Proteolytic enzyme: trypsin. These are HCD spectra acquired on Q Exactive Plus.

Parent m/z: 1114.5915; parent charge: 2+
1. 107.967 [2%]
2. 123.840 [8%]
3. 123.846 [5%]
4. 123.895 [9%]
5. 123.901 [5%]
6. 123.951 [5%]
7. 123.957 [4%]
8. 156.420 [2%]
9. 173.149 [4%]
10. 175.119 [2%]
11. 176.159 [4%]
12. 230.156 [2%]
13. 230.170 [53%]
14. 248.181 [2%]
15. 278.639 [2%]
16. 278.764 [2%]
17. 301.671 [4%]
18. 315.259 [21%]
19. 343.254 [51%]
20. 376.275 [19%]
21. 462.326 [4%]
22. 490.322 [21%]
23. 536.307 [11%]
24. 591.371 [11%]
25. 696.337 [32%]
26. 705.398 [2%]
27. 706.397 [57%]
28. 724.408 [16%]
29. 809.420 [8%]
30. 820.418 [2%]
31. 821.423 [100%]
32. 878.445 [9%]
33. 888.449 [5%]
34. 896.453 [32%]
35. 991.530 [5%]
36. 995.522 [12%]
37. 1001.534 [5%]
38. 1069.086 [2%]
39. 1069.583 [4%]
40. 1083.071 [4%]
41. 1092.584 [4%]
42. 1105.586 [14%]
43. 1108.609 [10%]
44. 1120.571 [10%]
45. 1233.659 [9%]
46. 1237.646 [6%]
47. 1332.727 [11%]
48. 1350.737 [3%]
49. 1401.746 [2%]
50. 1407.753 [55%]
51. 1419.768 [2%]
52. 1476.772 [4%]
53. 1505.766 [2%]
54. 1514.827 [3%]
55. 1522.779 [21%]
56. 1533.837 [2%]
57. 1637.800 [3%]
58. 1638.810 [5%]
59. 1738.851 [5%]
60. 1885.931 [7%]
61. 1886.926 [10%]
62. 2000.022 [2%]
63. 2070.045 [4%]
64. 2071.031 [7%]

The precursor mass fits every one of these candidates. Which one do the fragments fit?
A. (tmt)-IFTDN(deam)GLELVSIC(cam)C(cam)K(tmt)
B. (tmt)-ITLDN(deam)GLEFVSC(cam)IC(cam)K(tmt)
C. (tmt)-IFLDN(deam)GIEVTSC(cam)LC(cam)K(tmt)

Which one? A, (tmt)-IFTDN(deam)GLELVSIC(cam)C(cam)K(tmt). b and y ions matched: 25 for A, 10 for B and 10 for C.

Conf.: secure
Peak annotations:
b5	821.423
b4	706.397
y10	1407.753
intact tag	230.170
b1	343.254
y3	696.337
y5	896.453
a1	315.259
y11	1522.779
b2	490.322
y1	376.275
parent-H2O^2	1105.586
y6	995.522
b3	591.371
b10	1332.727
y2	536.307
y7	1108.609
y14 M+1	1886.926
b8	1120.571
b9	1233.659
b6	878.445
y4	809.420
y14	1885.931
y8	1237.646
b7	991.530
y12 M+1	1638.810
y13	1738.851
a8	1092.584
a2	462.326
b12-H2O	1514.827
y9	1350.737
y12	1637.800
b11	1419.768
b11-H2O	1401.746
y11-NH3	1505.766